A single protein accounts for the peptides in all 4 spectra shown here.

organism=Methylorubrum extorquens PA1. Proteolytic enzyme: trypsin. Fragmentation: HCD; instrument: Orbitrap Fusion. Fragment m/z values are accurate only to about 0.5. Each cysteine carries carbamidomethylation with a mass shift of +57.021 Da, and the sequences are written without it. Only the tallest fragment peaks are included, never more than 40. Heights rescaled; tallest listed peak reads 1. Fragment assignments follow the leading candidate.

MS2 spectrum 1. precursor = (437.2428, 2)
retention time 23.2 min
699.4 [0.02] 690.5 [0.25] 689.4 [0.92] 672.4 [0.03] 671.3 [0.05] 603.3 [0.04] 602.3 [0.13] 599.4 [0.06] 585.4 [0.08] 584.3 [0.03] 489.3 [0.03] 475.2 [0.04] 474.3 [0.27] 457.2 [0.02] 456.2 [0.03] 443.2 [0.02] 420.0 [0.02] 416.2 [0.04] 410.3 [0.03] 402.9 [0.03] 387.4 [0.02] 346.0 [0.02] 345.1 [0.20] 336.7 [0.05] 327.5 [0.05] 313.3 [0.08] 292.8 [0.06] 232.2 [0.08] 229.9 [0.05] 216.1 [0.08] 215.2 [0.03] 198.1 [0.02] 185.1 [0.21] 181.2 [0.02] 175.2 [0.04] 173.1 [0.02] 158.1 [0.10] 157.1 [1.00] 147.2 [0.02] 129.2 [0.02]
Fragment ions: y1 +R = 175.2 | y2 +G = 232.2 | y4 +EL = 474.3 | y5 +Q = 602.3 | y6 +S = 689.4 | b2 +AI = 185.1 | b7 = 699.4 | y2-NH3 = 215.2 | y4-H2O = 456.2 | y5-H2O = 584.3 | y5-NH3 = 585.4 | a2 = 157.1 | y3 or y6^2 = 345.1 | y4 isotope = 475.2 | y5 isotope = 603.3 | y6 isotope = 690.5
Candidate sequences:
- AISQELGR [0.99]

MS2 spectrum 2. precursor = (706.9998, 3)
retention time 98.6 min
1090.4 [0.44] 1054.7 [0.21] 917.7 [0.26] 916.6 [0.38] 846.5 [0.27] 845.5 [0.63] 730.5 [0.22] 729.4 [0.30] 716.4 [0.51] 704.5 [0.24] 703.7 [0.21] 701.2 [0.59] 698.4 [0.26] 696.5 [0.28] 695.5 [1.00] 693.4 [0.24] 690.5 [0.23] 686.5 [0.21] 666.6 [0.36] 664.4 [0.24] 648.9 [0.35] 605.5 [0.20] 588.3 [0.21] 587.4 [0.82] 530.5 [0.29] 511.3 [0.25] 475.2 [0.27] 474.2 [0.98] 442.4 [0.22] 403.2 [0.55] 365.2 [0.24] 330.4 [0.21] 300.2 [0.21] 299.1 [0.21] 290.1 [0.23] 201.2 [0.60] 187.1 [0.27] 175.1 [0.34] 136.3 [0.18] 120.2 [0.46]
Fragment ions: y1 +R = 175.1 | y2 +D = 290.1 | y3 +I = 403.2 | y4 +A = 474.2 | y5 +L = 587.4 | y6 +E = 716.4 | y7 +E = 845.5 | y8 +A = 916.6 | b6 = 729.4 | b6^2 = 365.2 | b9 +FVD = 1090.4 | y6-H2O = 698.4 | b12-H2O^2 = 693.4 | a2 = 299.1 | precursor-H2O^3 = 701.2 | F immonium = 120.2 | y4 isotope = 475.2 | y5 isotope = 588.3 | y7 isotope = 846.5 | y8 isotope = 917.7
Candidate sequences:
- YYGGCQFVDIAEELAIDR [0.99]

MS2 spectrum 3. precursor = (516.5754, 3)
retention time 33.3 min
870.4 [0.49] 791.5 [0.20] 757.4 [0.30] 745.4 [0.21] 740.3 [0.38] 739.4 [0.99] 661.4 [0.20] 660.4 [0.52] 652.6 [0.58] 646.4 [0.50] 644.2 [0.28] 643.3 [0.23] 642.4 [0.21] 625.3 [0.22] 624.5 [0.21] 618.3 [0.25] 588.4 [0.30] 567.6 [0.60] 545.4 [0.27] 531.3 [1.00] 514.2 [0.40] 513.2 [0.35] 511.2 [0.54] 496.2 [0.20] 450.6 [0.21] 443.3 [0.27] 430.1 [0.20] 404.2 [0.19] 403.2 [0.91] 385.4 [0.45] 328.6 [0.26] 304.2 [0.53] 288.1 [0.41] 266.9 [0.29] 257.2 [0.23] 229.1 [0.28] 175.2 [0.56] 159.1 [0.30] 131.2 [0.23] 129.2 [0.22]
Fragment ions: y1 +R = 175.2 | y2 +E = 304.2 | y3 +V = 403.2 | y4 +Q = 531.3 | y5 +E = 660.4 | y6 +M = 791.5 | y9^2 +RID = 588.4 | y10^2 +Q = 652.6 | b5 = 642.4 | b6 +D = 757.4 | b5-NH3 = 625.3 | y5-NH3 or y10-H2O^2 = 643.3 | y3 isotope = 404.2 | y5 isotope = 661.4
Candidate sequences:
- EDQRIDMEQVER [0.99]

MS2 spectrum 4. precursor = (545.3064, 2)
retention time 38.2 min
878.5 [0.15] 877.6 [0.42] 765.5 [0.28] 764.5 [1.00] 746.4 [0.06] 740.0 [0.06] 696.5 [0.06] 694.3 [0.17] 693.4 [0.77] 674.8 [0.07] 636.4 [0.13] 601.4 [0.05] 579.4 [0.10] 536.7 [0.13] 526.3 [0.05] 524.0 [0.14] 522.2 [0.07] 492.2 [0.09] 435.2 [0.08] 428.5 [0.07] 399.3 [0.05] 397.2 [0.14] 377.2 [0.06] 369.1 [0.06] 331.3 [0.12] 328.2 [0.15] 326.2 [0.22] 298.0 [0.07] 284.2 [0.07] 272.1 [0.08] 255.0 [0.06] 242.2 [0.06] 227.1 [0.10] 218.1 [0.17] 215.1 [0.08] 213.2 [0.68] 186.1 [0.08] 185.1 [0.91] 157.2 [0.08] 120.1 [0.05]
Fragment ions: y2 +PR = 272.1 | y3 +Y = 435.2 | y4 +G = 492.2 | y5 +S = 579.4 | y6 +G = 636.4 | y7 +G = 693.4 | y8 +A = 764.5 | y9 +I = 877.6 | b2 +VI = 213.2 | b3 +I = 326.2 | b4 +A = 397.2 | y1-H2O = 157.2 | y8-H2O = 746.4 | a2 = 185.1 | a4 = 369.1 | y7 isotope = 694.3 | y8 isotope = 765.5 | y9 isotope = 878.5
Candidate sequences:
- VIIAGGSGYPR [0.99]

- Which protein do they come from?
  Serine hydroxymethyltransferase (glyA, A9VYW6).

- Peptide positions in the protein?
  AISQELGR (30-37), YYGGCQFVDIAEELAIDR (76-93), EDQRIDMEQVER (162-173), VIIAGGSGYPR (182-192).

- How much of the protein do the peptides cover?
  The sequence coverage is 49 of 434 residues, equal to 11%.